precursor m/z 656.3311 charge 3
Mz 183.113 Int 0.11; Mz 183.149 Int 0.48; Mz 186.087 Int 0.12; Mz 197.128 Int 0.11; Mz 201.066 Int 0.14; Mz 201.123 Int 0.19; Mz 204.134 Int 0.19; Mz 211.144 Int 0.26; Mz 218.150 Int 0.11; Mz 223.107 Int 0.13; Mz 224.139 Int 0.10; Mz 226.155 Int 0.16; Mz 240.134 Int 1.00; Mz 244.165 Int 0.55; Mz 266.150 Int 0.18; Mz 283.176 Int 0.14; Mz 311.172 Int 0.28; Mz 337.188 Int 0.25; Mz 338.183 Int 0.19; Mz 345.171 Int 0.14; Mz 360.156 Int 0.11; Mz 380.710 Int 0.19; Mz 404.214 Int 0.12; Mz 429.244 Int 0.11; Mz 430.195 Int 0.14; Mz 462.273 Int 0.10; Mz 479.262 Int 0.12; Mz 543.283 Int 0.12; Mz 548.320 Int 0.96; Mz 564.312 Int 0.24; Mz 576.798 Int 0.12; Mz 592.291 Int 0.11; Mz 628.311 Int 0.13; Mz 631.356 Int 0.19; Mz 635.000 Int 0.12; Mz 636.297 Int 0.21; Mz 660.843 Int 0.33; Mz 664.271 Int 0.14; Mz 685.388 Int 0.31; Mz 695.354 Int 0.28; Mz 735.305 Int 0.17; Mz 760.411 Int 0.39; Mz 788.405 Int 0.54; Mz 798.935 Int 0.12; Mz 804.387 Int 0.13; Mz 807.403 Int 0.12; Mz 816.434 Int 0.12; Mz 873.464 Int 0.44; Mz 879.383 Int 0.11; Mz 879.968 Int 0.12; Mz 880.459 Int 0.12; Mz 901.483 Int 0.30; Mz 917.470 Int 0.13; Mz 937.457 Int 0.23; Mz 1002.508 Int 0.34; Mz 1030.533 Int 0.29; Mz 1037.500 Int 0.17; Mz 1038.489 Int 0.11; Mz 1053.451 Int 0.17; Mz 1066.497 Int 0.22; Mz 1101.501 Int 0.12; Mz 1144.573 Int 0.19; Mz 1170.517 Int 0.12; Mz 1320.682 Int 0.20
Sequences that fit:
  SGYQRPVIEGGQM[+15.9949]PIYR - confident, 99%
Mods: oxidation on M13 | Elemental formula: C86H135N25O26S | Calculated mass: 1965.9731 Da | Intensity explained: 36% | Species: Chlorobaculum tepidum | Measured neutral mass: 1965.971 Da
Marked peaks:
ion	m/z
y4	548.32
b7	788.41
y8-CH4SO	873.46
a7	760.41
b8	901.48
b9	1030.53
y5	695.35
y8	937.46
y9	1066.50
y2	338.18
b11	1144.57
y5-CH4SO	631.36
y4-NH3 2+	266.15
b6 2+	345.17
b12-NH3 2+	628.31
p-CH4SO 3+	635.00
y7-CH4SO	816.43
b5	592.29

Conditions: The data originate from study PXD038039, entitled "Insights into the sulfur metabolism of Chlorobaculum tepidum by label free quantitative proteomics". The origin of the sample is Chlorobaculum tepidum TLS. The peptides result from digestion with trypsin. The experiment used HCD for fragmentation.